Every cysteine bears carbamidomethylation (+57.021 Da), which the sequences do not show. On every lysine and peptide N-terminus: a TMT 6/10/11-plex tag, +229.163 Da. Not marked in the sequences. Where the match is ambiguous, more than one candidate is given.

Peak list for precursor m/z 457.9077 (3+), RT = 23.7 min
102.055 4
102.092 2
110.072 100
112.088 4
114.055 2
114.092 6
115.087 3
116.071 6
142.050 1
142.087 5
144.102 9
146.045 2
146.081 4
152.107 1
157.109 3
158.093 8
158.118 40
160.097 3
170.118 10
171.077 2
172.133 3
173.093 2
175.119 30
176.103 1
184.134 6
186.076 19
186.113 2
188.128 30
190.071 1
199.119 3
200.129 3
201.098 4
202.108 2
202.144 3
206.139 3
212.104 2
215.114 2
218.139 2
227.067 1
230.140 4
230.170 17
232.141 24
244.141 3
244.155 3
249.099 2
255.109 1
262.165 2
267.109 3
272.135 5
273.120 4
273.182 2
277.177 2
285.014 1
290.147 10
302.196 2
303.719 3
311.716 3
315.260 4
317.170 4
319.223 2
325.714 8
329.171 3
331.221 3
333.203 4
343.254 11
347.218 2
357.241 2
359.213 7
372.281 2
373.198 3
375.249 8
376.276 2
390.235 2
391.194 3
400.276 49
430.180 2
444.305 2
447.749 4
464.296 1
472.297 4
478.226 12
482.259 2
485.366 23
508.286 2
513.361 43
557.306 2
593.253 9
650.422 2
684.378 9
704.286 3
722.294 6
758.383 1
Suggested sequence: LGIHEDSTN(deam)R
Conf.: confident, 99%
Modified residues: deamidation on N9
Elemental formula: C54[13C]4H95N16[15N]O21
Cleavages seen: 9 of 9
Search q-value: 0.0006
Protein match: Heat shock protein HSP 90-beta (Hsp90ab1, P11499)
Species: Mus musculus
Observed mass: 1370.701 Da
Residues the ladder does not order: none
Fragment ions: {"102.055": "immonium E", "110.072": "immonium H", "112.088": "immonium R-NH3", "157.109": "y1-H2O", "158.093": "y1-NH3", "175.119": "y1", "230.170": "tag ion", "249.099": "HE-H2O internal", "267.109": "HE internal", "272.135": "y2-H2O", "273.120": "y2-NH3", "290.147": "y2", "315.260": "a1", "325.714": "b4²⁺", "343.254": "b1", "372.281": "a2", "390.235": "b5²⁺", "391.194": "y3", "400.276": "b2", "430.180": "y7²⁺", "447.749": "b6²⁺", "478.226": "y4", "482.259": "b7-H2O²⁺", "485.366": "a3", "513.361": "b3", "593.253": "y5", "650.422": "b4", "704.286": "y6-H2O", "722.294": "y6"}

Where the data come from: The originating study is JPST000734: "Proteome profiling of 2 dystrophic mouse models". Material from Mus musculus was analysed. Experimental condition: strain: C57BL/6 background; material: tibialis anterior muscle; health: mixed: healthy and Duchenne muscular dystrophy models; time: 16 weeks of age; multiplexed genotypes: wild type, mdx, mdx52 (3 mice each); fraction: IEF fraction 39. Proteolytic enzyme: trypsin. Measured on Q Exactive (HCD).